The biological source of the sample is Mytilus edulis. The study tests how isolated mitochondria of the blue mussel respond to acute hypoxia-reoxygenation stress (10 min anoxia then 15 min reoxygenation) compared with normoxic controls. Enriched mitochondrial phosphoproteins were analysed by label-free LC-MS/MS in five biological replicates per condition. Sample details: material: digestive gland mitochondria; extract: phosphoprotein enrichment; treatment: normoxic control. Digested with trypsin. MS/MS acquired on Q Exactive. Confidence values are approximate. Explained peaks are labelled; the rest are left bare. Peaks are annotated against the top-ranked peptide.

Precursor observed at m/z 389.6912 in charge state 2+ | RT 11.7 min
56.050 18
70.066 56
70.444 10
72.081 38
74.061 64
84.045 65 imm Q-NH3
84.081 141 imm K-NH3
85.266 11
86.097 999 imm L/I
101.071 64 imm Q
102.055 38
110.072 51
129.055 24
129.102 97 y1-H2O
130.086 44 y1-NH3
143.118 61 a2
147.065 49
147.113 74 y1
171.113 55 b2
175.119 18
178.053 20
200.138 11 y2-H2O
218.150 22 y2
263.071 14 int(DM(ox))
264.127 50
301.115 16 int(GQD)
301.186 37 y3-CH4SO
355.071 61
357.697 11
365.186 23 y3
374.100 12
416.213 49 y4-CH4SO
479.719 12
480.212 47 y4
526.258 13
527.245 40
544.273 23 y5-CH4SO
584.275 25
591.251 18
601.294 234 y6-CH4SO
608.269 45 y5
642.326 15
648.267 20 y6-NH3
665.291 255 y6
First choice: LGQDM(ox)AK
Confidence: 99%
Next best: none found
Formula: C31H55N9O12S
Bond coverage: 6 of 6
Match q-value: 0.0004
Neutral mass: 777.368 Da